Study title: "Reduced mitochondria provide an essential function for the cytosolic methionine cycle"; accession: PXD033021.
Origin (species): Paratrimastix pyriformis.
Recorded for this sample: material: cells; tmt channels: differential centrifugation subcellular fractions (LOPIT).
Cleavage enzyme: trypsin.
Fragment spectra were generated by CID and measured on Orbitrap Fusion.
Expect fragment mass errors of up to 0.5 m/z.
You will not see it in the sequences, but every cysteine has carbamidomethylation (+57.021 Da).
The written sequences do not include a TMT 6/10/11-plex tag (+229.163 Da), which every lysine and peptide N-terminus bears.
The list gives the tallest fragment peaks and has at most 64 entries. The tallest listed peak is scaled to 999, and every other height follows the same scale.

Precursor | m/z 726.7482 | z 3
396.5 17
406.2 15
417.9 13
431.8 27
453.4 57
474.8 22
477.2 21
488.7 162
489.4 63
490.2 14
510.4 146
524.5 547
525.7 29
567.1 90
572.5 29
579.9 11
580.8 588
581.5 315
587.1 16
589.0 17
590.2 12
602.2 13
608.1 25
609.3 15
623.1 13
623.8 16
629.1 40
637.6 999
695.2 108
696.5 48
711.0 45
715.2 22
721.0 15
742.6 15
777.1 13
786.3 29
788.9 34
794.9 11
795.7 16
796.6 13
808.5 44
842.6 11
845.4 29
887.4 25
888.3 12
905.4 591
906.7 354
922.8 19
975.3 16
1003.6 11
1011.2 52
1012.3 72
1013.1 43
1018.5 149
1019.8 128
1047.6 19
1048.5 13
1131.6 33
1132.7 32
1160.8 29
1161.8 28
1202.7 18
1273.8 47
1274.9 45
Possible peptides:
* KFGANAILPISMAACR (confidence 99%)
Precursor mass error: +0.4 ppm
Cleavages seen: 8 of 15
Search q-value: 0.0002
Species: Paratrimastix pyriformis
Precursor neutral mass: 2177.223 Da
Peak annotations:
b4^2+ 431.8
y8^2+ 453.4
y4 477.2
b5^2+ 488.7
b6^2+ 524.5
b7^2+ 580.8
y5 608.1
b8^2+ 637.6
y6 695.2
b11^2+ 786.3
y8 905.4
y9 1018.5
y10 1131.6
b7 1160.8
y11 1202.7
b8 1273.8
b8 13C 1274.9